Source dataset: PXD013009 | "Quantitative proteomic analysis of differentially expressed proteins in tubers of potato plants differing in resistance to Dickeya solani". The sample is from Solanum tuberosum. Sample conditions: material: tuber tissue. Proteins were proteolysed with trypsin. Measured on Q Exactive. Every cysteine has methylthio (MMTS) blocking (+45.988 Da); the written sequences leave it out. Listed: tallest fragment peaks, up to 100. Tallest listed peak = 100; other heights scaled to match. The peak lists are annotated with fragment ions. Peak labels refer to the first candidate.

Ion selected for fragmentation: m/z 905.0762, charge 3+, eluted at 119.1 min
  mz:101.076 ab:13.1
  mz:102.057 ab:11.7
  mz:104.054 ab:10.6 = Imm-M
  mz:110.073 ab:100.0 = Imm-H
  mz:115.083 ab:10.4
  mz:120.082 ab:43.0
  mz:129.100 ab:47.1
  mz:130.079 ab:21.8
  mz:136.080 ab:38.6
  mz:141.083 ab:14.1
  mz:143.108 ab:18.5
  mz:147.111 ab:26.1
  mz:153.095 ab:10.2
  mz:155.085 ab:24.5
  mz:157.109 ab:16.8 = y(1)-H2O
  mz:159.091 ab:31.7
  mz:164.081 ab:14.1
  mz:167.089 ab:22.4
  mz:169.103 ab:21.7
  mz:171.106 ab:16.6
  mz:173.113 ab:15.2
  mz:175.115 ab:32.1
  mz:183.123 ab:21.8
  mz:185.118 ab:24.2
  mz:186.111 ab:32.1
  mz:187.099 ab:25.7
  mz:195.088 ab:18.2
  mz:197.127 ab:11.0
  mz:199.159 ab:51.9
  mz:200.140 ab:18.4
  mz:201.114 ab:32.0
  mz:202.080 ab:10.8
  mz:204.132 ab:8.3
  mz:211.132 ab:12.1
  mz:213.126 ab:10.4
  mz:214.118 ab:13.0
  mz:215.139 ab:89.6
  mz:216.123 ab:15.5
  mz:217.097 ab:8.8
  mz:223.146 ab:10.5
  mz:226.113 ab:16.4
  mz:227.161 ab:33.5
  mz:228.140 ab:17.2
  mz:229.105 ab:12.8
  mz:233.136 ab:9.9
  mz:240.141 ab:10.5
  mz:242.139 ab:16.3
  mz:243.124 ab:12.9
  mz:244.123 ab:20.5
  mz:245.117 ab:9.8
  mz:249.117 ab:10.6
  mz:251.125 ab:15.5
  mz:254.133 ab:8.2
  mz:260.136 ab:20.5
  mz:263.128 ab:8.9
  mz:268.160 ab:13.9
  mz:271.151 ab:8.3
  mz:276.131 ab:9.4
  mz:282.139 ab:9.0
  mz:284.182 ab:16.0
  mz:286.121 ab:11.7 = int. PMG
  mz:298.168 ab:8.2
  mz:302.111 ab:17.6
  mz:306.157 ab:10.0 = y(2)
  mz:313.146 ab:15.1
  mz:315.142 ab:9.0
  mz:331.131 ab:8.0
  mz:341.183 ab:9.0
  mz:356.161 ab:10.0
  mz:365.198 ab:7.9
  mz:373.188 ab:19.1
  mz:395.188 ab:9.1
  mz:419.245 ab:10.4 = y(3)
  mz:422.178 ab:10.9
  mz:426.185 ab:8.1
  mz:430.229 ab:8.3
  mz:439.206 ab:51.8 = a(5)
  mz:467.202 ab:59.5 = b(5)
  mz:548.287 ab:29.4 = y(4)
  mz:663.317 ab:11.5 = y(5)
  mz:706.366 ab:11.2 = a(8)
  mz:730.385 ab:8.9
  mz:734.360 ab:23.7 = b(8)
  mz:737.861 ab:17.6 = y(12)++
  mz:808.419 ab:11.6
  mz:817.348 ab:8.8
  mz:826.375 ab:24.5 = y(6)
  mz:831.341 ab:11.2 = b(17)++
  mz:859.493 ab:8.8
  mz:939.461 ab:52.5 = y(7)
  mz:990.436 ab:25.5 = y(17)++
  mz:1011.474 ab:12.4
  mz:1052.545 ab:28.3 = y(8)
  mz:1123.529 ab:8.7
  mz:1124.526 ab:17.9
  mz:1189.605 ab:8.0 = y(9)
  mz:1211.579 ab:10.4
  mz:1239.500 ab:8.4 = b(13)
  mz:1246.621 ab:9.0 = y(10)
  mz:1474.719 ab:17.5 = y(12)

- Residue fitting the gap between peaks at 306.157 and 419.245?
  The residue matching the gap of 113.088 is leucine or isoleucine (L/I), residue mass 113.084.

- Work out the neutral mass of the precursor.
  Result 2712.207 Da; calc: (m/z − 1.00728) × 3.

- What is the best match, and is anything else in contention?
  ANSGHPGLPMGCAPMGHILYDEIMR, confident, 99%

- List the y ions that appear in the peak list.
  y2, y3, y4, y5, y6, y7, y8, y9, y10, y12 and y17.

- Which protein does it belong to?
  transketolase (KY290_025467, A0ABQ7UVS4), residues 104 to 128; it is shared, with other genes numbering 1.

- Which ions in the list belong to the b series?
  b5, b8, b13 and b17.